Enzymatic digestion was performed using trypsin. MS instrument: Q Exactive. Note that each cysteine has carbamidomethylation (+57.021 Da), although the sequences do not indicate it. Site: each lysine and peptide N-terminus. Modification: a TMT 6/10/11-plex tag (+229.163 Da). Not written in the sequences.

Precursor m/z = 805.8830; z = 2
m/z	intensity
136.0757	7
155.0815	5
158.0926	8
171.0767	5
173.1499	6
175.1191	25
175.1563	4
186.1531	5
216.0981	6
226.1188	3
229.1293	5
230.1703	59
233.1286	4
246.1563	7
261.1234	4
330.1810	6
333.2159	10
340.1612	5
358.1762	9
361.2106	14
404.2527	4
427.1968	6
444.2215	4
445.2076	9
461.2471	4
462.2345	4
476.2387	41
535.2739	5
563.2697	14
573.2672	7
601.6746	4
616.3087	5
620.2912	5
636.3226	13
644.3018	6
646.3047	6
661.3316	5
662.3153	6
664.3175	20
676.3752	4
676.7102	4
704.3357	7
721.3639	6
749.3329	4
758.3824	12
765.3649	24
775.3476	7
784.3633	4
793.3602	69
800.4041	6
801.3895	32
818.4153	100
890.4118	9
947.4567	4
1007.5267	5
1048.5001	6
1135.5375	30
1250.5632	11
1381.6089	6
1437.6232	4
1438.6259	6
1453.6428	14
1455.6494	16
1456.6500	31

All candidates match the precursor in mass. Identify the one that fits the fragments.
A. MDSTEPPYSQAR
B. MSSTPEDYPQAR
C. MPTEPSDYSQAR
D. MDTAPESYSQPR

A, peptide MDSTEPPYSQAR. Count the b and y ions that match: 15 for A, 6 for B, 5 for C and 5 for D.

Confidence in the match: very strong
Matched peaks:
175.12,y1
246.16,y2
461.25,y4
721.36,y6
818.42,y7
947.46,y8
1048.50,y9
1135.54,y10
1250.56,y11
361.21,b1
476.24,b2
563.27,b3
664.32,b4
793.36,b5
890.41,b6
158.09,y1-NH3
229.13,y2-NH3
444.22,y4-NH3
704.34,y6-NH3
800.40,y7-H2O
801.39,y7-NH3
646.30,b4-H2O
775.35,b5-H2O
333.22,a1
535.27,a3
636.32,a4
765.36,a5
216.10,SQ internal
233.13,PY-CO internal
261.12,PY internal
358.18,PPY internal
445.21,PPYS internal
573.27,PPYSQ internal
644.30,PPYSQA internal
136.08,immonium Y
230.17,cleaved tag